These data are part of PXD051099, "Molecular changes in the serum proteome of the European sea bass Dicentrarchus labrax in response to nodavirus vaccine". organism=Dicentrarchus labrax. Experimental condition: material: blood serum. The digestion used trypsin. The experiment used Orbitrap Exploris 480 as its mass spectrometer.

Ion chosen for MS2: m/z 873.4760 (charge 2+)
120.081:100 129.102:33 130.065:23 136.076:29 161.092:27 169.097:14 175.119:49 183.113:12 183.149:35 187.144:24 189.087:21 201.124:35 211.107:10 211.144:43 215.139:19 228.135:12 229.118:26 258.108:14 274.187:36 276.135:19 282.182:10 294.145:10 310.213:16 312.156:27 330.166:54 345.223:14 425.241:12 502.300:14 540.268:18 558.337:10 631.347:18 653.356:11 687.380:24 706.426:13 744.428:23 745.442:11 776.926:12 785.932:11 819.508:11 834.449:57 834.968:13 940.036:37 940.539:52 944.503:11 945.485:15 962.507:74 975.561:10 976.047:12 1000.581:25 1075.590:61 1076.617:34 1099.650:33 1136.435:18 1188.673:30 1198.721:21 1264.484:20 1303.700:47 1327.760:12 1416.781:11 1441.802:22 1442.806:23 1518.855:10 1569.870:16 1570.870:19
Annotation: 120.081 Imm-F, 962.507 y8, 1075.590 y9, 834.449 y7, 330.166 b3, 175.119 y1, 1303.700 y11, 274.187 y2, 201.124 a2, 1188.673 y10, 312.156 b3-H2O, 229.118 b2, 187.144 int(TL-CO), 687.380 y6, 276.135 int(QF), 215.139 int(TL), 540.268 b5-H2O, 945.485 y8-NH3, 345.223 y3, 502.300 int(LLQF), 425.241 b4-H2O, 944.503 y8-H2O, 1416.781 y12, 653.356 b6-H2O, 558.337 y5, 211.107 b2-H2O
Peptide call: EVTLDLLQFENVAVR
Est. probability: 99%
Precursor error: +0.9 ppm; Matched intensity: 51%; Bonds covered: 12 of 14; Residues the ladder does not order: E1-V2, N11-V12